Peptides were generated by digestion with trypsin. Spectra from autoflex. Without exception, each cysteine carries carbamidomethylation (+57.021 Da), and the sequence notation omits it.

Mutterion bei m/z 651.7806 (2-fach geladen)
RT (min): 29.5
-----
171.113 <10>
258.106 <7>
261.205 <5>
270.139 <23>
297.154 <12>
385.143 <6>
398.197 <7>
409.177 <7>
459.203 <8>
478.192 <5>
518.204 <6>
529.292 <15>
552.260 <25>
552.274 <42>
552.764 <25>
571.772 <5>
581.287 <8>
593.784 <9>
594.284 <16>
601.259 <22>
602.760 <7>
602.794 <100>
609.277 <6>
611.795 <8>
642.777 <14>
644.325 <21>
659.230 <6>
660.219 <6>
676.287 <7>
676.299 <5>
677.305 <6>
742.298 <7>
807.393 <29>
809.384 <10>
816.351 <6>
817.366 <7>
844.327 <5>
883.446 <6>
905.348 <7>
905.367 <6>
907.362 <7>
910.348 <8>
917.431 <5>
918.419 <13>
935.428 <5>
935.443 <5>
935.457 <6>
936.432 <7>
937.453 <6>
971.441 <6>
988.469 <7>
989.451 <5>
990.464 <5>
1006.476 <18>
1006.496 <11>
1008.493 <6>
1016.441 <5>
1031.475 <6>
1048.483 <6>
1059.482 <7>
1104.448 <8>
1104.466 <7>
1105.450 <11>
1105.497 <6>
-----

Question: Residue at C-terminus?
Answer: K, lysine.

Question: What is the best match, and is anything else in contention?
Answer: TPAQYDAS[+79.9663]ELK
Conf.: very strong

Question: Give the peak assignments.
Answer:
171.113: a2+
297.154: internal-PAQ
398.197: b4+
478.192: internal-AQYD
529.292: y5-H3PO4+
552.274: y10-H3PO4++
601.259: y10++
602.794: p-H3PO4++
642.777: p-H2O++
644.325: y6-H3PO4+
676.299: b6+
742.298: y6+
807.393: y7-H3PO4+
816.351: b8-H3PO4+
905.367: y7+
935.443: y8-H3PO4+
1006.476: y9-H3PO4+
1104.466: y9+

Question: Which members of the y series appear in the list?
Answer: y6, y7, y9 and y10.

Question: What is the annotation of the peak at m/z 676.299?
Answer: The ion b6+ gives the peak at m/z 676.299; it corresponds to the first 6 residues (TPAQYD), charge 1+.

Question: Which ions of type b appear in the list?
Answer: b4 and b6.